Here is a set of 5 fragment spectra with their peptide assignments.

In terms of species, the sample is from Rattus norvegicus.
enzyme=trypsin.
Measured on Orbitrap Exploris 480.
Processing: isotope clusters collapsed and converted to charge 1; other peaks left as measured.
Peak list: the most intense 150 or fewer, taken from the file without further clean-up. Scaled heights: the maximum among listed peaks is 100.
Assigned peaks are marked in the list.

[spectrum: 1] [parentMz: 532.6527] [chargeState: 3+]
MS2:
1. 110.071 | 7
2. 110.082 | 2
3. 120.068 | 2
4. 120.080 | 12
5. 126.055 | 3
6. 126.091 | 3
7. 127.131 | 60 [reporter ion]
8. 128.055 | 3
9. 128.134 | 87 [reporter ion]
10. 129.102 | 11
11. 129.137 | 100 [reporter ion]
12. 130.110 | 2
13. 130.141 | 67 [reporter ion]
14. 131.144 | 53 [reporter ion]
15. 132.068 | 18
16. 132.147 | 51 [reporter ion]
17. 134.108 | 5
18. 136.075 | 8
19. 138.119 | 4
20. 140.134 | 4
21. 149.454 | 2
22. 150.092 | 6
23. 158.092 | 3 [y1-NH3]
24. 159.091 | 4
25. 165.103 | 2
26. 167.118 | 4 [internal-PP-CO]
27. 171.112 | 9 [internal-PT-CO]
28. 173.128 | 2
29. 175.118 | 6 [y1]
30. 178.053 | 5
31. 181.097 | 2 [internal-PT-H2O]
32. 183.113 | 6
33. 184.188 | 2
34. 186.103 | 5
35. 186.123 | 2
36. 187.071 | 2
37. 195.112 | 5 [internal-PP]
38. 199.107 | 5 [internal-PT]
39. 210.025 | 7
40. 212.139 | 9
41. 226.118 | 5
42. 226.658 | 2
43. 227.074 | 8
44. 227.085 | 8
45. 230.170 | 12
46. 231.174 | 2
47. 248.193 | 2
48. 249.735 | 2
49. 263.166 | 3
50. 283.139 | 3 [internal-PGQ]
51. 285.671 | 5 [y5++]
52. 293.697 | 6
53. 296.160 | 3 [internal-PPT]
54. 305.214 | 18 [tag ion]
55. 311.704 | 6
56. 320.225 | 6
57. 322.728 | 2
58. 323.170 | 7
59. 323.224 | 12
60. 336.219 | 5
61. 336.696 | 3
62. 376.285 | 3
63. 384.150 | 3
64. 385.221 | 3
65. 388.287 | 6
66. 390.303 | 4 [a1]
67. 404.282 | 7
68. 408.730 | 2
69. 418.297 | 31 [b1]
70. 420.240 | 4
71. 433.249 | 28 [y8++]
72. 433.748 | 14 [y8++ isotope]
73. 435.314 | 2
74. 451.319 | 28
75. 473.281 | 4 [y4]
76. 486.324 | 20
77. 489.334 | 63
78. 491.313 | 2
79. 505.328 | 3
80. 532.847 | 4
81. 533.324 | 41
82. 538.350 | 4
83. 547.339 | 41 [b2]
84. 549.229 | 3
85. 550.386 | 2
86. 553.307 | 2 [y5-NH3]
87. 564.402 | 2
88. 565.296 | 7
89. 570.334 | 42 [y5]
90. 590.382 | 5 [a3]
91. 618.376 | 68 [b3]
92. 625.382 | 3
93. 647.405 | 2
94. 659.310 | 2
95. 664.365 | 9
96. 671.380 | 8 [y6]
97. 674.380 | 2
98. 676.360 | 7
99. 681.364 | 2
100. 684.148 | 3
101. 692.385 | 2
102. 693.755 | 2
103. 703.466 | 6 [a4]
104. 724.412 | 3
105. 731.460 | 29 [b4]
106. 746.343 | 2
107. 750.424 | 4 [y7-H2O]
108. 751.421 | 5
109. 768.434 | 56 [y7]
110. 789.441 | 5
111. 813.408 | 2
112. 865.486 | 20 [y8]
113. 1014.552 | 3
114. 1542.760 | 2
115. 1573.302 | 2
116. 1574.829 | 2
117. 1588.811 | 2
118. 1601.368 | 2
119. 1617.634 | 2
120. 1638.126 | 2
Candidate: (tmtpro)-LEALPPTPGQLR
Estimated confidence: 99%
Modified residues: a TMTpro tag on the N-terminus
Formula: C66[13C]7H123N17[15N]2O20
Explained intensity: 63%
Backbone bonds with an ion: 9 of 11

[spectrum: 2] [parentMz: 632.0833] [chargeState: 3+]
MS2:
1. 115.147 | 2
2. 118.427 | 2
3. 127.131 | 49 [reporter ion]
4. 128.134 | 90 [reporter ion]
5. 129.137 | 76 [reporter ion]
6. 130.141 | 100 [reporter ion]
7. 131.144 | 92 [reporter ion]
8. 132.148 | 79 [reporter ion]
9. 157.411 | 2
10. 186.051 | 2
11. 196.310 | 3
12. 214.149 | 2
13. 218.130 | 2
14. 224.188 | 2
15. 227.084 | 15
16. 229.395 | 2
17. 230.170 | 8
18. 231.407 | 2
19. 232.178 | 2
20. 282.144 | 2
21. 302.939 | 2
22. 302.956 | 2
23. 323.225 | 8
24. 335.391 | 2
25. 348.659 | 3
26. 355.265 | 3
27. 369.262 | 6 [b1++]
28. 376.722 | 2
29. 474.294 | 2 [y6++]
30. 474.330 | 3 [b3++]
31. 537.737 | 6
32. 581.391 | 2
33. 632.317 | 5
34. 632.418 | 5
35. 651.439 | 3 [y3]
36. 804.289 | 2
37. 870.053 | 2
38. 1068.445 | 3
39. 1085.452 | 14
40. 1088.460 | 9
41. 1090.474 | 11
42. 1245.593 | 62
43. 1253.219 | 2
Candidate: (tmtpro)-K(tmtpro)PLPQALSK(tmtpro)
Estimated confidence: 90%
Modified residues: a TMTpro tag on the N-terminus, a TMTpro tag on K1 and a TMTpro tag on K9
Formula: C69[13C]21H155N15[15N]6O21
Explained intensity: 72%
Backbone bonds with an ion: 3 of 8

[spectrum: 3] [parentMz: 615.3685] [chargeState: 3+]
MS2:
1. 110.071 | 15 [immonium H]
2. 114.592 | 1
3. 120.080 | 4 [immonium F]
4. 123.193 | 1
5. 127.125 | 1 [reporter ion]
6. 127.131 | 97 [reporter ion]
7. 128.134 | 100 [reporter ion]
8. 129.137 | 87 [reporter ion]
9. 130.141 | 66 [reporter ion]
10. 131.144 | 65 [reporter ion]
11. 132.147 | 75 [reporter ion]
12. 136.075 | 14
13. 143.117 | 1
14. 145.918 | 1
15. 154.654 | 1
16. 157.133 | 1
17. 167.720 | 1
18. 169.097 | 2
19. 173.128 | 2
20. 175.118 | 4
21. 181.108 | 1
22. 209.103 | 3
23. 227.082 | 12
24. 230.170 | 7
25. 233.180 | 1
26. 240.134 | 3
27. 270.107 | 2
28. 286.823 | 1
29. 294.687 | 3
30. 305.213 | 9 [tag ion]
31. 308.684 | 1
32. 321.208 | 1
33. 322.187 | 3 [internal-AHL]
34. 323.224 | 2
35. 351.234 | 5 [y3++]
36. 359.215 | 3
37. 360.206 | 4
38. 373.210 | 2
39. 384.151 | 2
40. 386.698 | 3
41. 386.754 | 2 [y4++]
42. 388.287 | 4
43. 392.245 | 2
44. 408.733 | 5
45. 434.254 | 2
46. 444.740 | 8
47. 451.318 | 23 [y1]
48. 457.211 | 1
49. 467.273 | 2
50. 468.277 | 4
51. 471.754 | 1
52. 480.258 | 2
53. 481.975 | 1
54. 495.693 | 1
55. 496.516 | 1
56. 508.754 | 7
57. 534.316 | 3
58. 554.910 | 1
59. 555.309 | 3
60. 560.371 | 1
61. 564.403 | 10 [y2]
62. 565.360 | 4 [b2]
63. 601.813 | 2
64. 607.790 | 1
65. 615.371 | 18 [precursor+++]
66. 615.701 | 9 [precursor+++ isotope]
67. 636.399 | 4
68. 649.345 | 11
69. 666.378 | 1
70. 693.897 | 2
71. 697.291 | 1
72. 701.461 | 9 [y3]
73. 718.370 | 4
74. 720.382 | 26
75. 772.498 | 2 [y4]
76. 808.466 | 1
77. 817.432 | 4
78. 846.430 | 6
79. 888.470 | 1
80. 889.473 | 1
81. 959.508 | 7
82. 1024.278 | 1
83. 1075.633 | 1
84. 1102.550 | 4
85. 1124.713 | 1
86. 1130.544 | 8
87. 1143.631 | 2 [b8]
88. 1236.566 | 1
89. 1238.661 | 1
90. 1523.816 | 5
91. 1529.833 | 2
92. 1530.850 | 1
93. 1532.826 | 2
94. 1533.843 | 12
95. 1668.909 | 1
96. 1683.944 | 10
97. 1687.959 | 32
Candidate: (tmtpro)-LFFTTASAHLK(tmtpro)
Estimated confidence: 98%
Modified residues: a TMTpro tag on the N-terminus and a TMTpro tag on K11
Formula: C75[13C]14H140N16[15N]4O21
Explained intensity: 68%
Backbone bonds with an ion: 5 of 10

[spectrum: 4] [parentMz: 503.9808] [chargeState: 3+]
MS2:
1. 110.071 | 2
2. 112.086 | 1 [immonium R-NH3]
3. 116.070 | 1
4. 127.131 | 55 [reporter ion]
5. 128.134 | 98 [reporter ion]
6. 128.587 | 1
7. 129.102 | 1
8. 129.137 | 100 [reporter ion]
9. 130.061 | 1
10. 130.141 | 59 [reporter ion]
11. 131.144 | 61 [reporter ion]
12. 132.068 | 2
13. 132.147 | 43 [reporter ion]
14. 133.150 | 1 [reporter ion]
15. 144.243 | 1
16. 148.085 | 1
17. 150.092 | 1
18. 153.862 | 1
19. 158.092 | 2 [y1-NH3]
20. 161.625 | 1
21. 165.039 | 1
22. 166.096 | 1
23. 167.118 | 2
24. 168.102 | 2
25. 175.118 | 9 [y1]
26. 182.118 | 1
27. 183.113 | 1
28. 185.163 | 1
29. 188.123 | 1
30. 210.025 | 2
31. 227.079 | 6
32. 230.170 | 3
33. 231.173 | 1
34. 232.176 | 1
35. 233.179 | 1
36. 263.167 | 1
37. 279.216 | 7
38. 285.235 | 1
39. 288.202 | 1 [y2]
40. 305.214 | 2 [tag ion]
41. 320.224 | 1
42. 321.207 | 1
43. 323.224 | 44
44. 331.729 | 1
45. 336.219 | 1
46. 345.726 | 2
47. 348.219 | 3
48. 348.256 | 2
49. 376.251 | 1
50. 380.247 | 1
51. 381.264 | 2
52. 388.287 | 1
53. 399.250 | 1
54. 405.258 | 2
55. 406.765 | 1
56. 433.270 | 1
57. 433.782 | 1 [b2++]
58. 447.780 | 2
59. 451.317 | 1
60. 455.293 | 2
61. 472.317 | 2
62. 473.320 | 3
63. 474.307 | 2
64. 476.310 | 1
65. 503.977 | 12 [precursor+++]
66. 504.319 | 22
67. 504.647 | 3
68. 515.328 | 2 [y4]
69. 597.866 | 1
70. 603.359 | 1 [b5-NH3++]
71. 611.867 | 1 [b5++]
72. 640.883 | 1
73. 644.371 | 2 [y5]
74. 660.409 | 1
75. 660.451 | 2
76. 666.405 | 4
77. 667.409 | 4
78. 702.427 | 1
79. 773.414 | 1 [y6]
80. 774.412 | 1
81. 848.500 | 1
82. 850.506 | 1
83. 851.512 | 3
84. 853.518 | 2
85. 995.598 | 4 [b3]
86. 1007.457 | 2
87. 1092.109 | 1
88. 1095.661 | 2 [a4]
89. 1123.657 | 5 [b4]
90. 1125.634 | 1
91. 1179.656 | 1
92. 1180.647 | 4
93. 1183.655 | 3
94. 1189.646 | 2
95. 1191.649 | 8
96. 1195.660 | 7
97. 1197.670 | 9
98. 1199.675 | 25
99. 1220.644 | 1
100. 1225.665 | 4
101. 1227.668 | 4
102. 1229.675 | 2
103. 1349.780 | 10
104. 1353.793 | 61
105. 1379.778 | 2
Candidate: (tmtpro)-K(tmtpro)EEQVLR
Estimated confidence: 90%
Modified residues: a TMTpro tag on the N-terminus and a TMTpro tag on K1
Formula: C54[13C]14H118N14[15N]4O19
Explained intensity: 60%
Backbone bonds with an ion: 6 of 6

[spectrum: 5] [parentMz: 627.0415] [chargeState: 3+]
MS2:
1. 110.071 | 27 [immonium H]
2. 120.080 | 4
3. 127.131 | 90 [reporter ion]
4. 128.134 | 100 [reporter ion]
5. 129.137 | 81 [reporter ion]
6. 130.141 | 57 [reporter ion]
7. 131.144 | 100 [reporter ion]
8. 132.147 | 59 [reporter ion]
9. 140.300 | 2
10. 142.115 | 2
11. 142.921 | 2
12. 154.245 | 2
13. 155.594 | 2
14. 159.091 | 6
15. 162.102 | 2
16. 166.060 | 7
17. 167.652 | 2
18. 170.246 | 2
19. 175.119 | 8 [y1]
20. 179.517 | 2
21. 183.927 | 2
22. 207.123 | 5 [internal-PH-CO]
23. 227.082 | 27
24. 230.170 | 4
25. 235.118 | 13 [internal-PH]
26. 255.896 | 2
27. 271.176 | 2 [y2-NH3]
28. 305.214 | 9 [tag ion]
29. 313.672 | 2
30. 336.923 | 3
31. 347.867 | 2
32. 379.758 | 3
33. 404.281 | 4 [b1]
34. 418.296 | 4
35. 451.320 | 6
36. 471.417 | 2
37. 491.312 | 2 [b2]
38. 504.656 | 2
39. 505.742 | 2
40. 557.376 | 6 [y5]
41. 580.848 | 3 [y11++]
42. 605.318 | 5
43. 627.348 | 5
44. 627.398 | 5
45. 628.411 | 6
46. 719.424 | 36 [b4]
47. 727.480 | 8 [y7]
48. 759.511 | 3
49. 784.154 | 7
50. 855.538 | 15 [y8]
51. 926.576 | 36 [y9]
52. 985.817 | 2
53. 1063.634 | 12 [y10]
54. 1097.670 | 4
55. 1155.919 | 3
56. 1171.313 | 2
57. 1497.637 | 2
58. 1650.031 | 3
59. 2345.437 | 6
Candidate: (tmtpro)-VSLDPHAQVAVGILR
Estimated confidence: 99%
Modified residues: a TMTpro tag on the N-terminus
Formula: C78[13C]7H144N22[15N]2O23
Explained intensity: 82%
Backbone bonds with an ion: 9 of 14